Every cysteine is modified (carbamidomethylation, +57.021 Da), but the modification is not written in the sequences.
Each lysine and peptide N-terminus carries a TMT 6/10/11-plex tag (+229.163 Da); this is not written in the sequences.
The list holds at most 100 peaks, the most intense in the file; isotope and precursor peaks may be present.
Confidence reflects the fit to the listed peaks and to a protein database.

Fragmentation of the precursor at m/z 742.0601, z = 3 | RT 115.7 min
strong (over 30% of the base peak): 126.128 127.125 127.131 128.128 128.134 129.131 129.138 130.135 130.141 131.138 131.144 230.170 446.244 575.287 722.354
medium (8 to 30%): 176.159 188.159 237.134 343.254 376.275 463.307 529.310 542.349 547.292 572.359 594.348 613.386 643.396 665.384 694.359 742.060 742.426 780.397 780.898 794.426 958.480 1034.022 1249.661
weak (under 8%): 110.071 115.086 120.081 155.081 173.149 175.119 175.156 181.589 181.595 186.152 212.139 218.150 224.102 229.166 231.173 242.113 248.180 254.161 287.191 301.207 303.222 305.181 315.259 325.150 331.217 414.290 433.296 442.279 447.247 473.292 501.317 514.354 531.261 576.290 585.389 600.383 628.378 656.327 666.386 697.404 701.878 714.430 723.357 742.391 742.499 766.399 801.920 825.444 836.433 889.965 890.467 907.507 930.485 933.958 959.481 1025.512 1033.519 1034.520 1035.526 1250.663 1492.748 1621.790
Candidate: TDEFPRPGSTLEAMSK (99%)
Modified residues: only the fixed ones
Monoisotopic mass: 2223.1611 Da
Matched intensity: 76%
Backbone bonds with an ion: 11 of 15
Precursor neutral mass: 2223.158 Da
Order taken from the database: P5-R6, P7-T10
Peaks accounted for: 120.081: immonium F, 126.128: reporter ion, 127.125: reporter ion, 127.131: reporter ion, 128.128: reporter ion, 128.134: reporter ion, 129.131: reporter ion, 129.138: reporter ion, 130.135: reporter ion, 130.141: reporter ion, 131.138: reporter ion, 131.144: reporter ion, 224.102: internal PGS-H2O, 230.170: cleaved tag, 231.173: cleaved tag+i, 242.113: internal PGS, 303.222: a1, 331.217: b1, 376.275: y1, 446.244: b2, 447.247: b2+i, 463.307: y2, 547.292: a3, 575.287: b3, 576.290: b3+i, 594.348: y3, 665.384: y4, 666.386: y4+i, 694.359: a4, 722.354: b4, 723.357: b4+i, 742.060: p³⁺, 742.391: p³⁺+i, 780.397: b12²⁺, 780.898: b12²⁺+i, 794.426: y5, 825.444: y13²⁺, 889.965: y14²⁺, 890.467: y14²⁺+i, 907.507: y6, 958.480: b6-NH3, 959.481: b6-NH3+i, 1249.661: y10, 1250.663: y10+i

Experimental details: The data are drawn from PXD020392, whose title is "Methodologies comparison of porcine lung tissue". The sample is from Sus scrofa domesticus. The study compares lung proteomes of control pigs and pigs that breathed hydrogen sulfide, using this as a test case for MS2, SPS-MS3 and real-time-search MS3 acquisition of TMT-labelled peptides. All conditions are pooled in one TMT 11-plex, so each run holds a mix of control and H2S samples and differs only in acquisition method. The sample: material: lung tissue; tmt mix: control and hydrogen sulfide inhalation lung samples; fraction: fraction 4. enzyme=trypsin. Mass spectrometer Orbitrap Fusion Lumos, fragmentation HCD.